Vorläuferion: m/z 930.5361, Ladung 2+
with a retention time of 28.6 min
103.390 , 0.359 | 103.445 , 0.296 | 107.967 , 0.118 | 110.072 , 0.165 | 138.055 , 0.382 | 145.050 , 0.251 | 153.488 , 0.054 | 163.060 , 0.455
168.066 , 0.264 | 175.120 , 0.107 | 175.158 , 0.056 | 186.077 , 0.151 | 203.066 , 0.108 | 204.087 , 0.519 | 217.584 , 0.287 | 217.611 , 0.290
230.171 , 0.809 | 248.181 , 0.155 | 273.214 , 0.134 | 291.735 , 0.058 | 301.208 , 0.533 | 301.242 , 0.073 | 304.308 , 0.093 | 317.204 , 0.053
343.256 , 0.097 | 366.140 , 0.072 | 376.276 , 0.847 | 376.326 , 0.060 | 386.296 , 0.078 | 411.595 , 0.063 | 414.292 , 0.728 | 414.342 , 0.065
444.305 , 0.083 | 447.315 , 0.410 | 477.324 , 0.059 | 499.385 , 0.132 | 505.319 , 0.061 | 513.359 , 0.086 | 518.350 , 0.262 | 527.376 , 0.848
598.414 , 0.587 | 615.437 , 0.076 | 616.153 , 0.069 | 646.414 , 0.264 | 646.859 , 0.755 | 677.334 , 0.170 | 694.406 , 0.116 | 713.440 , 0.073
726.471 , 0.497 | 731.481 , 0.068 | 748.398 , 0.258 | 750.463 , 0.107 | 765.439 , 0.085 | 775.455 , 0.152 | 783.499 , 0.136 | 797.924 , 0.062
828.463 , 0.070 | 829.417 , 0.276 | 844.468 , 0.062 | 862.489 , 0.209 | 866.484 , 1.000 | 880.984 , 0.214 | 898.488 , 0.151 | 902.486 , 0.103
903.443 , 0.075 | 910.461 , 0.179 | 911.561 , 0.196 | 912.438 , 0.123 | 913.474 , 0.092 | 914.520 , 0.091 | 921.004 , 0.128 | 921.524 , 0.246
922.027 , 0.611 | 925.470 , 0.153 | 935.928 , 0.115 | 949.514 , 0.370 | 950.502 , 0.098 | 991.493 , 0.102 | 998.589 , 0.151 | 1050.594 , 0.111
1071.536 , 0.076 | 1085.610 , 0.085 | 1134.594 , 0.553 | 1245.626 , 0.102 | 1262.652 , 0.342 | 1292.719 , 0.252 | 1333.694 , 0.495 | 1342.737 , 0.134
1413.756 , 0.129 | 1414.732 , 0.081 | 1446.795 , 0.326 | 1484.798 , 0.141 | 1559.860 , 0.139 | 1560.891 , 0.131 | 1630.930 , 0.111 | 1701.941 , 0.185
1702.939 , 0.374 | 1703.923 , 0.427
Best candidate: (tmt)-ALLAQGQSSEQAAK(tmt), secure
Modifications: a TMT 6/10/11-plex tag on the N-terminus and a TMT 6/10/11-plex tag on K14; Mass error: +3.1 ppm; Intensity explained: 48%; Cleavages seen: 13 of 13; Source protein: Protein deacetylase HDAC6 (Hdac6, A0A8I6GM68); Protein positions: 933-946; Protein's organism: Rattus norvegicus; Precursor neutral mass: 1859.058 Da
Assigned peaks:
| m/z | ion |
|---|---|
| 527.376 | b3 |
| 376.276 | y1 |
| 230.171 | intact tag |
| 414.292 | b2 |
| 922.027 | p-NH3++ |
| 598.414 | b4 |
| 1134.594 | y9 |
| 301.208 | b1 |
| 726.471 | b5 |
| 1333.694 | y11 |
| 447.315 | y2 |
| 949.514 | y7 |
| 1262.652 | y10 |
| 1446.795 | y12 |
| 646.414 | y4 |
| 518.350 | y3 |
| 921.524 | p-H2O++ |
| 862.489 | y6 |
| 911.561 | b7 |
| 775.455 | y5 |
| 998.589 | b8 |
| 1484.798 | b13 |
| 1559.860 | y13 |
| 783.499 | b6 |
| 1342.737 | b11 |
| 273.214 | a1 |
| 499.385 | a3 |
| 1413.756 | b12 |
| 1245.626 | y10-NH3 |
| 1085.610 | b9 |
| 386.296 | a2 |
| 844.468 | y6-H2O |

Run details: Organism: Rattus norvegicus. Sample details: material: adenohypophysis; multiplexed conditions: negative control and GnRH (gonadorelin) treated. The enzyme used for digestion was trypsin. Instrument: Q Exactive HF, HCD.